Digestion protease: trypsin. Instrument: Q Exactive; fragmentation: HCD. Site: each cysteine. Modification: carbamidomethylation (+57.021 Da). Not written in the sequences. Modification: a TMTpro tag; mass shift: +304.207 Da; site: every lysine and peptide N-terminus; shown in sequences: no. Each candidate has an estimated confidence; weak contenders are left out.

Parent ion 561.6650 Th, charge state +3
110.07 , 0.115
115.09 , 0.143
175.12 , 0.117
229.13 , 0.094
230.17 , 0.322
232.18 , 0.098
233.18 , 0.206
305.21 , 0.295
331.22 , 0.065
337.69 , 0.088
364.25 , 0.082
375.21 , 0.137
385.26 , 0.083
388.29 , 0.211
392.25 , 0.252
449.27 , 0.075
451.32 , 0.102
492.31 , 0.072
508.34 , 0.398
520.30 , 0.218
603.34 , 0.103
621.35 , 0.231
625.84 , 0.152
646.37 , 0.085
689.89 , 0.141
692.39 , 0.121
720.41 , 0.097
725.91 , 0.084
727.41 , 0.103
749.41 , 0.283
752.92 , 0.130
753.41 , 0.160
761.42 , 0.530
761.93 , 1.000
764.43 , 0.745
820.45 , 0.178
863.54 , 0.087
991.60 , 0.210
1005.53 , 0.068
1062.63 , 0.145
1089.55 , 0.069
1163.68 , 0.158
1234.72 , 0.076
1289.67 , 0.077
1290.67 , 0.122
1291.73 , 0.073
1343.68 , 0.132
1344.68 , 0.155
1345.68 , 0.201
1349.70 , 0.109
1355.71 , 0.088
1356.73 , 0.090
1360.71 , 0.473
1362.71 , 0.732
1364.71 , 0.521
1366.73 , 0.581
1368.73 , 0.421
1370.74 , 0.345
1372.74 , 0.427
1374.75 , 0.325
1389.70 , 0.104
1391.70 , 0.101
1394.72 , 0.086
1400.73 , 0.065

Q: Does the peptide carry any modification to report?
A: Yes. To report: methylation on R11.

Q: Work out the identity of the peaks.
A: y2+ = 508.34, whole tag = 305.21, b6+ = 749.41, b1+ = 392.25, b4+ = 621.35, b3+ = 520.30, y8+ = 991.60, b7+ = 820.45, y10+ = 1163.68, y9+ = 1062.63, b5+ = 692.39, b4-H2O+ = 603.34, y1+ = 451.32, y6+ = 863.54, y12++ = 646.37, a1+ = 364.25, y11+ = 1234.72, b2+ = 449.27, y12+ = 1291.73, a3+ = 492.31, b10+ = 1005.53, y3-NH3++ = 331.22

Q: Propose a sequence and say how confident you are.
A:
1) SGATAGAAGGR[Methyl]GK, probability 0.85

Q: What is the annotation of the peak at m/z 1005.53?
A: The peak at m/z 1005.53 is the ion b10+, which here means the first 10 residues (SGATAGAAGG), charge 1+.